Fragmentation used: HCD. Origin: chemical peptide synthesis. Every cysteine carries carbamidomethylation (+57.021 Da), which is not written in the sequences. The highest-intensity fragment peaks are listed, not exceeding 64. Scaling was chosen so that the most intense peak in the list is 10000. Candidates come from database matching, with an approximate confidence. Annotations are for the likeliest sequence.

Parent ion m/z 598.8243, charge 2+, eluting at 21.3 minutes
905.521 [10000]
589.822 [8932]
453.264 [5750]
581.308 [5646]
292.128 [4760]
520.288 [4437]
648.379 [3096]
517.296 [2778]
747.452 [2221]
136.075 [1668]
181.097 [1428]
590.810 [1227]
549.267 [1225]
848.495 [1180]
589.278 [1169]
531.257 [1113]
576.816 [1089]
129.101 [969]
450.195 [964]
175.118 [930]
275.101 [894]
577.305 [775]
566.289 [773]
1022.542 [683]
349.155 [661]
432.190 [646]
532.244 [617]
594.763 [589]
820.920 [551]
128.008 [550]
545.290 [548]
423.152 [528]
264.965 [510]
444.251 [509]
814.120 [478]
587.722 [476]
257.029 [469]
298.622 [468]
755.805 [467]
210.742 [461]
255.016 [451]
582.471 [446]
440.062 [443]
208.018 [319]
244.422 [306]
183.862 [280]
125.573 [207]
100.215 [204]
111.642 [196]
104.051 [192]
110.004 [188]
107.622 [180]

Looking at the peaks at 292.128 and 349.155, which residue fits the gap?
Peak-to-peak difference 57.027; matches glycine (G), residue mass 57.021.

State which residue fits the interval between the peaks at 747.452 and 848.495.
The observed gap, 101.043, agrees with the residue mass of threonine (T), 101.048.

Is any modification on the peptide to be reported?
No, there is none to report.

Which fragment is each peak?
y1 = 175.118; y4 = 520.288; y5 = 648.379; y6 = 747.452; y7 = 848.495; y8 = 905.521; y8(2+) = 453.264; y9(2+) = 517.296; b2 = 292.128; b3 = 349.155; b4 = 450.195; b5 = 549.267; b9 = 1022.542; y8-H2O(2+) = 444.251; b2-NH3 = 275.101; b4-H2O = 432.190; b5-H2O = 531.257; b5-NH3 = 532.244; precursor-H2O(2+) = 589.822; imm. Y = 136.075

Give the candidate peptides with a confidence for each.
1. YQGTVKPTFR (0.99)